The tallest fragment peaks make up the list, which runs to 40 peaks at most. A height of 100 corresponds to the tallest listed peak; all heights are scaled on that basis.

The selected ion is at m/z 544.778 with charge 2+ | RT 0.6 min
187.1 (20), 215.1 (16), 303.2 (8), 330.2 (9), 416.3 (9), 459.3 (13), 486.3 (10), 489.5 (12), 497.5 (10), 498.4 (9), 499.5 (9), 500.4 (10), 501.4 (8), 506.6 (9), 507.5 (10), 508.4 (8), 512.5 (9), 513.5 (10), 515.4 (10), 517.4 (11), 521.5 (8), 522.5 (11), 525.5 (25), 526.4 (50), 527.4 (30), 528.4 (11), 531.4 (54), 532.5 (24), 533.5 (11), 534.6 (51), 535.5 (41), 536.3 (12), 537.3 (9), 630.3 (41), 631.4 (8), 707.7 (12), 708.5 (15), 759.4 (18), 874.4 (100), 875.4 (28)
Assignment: TLDEVDIQR (confidence 0.99)
Formula: C45H77N13O18 | Intensity explained: 45% | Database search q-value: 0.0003
Fragment annotation:
874.4  y_7
531.4  y_4
630.3  y_5
875.4  y_7 isotope
532.5  y_4 isotope
187.1  a_2
759.4  y_6
215.1  b_2
459.3  b_4
416.3  y_3
330.2  b_3
631.4  y_5 isotope
303.2  y_2

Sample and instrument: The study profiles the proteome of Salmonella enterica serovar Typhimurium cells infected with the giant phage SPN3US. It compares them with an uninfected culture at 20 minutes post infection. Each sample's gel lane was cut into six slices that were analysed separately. Proteolysis: trypsin. MS instrument: LTQ Orbitrap Velos. Expect fragment mass errors of up to 0.5 m/z.